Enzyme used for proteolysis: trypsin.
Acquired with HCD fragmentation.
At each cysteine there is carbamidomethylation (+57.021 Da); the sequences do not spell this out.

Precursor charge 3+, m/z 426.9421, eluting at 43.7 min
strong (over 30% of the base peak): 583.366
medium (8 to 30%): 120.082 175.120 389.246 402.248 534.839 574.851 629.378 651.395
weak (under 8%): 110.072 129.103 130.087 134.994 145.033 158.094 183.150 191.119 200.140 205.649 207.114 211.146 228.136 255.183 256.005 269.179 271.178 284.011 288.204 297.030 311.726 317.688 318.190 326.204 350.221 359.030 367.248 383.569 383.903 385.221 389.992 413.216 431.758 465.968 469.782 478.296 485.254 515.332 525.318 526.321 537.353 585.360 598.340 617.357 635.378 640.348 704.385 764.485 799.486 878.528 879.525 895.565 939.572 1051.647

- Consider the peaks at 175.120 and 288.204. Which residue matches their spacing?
  Delta = 113.084; match: leucine or isoleucine (L/I) (residue mass 113.084).

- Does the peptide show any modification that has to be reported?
  No, none.

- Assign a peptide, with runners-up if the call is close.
  LPLRAVNLNLR (99%)

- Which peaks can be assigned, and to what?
  175.120 [y1+]; 288.204 [y2+]; 402.248 [y3+]; 515.332 [y4+]; 629.378 [y5+]; 799.486 [y7+]; 478.296 [y8++]; 534.839 [y9++]; 583.366 [y10++]; 389.246 [y10+++]; 211.146 [b2+]; 764.485 [b7+]; 158.094 [y1-NH3+]; 271.178 [y2-NH3+]; 385.221 [y3-NH3+]; 469.782 [y8-NH3++]; 1051.647 [y9-NH3+]; 526.321 [y9-NH3++]; 574.851 [y10-NH3++]; 183.150 [a2+]; 200.140 [int. NL-CO]; 228.136 [int. NL]; 367.248 [int. PLR]; 537.353 [int. PLRAV]; 651.395 [int. PLRAVN]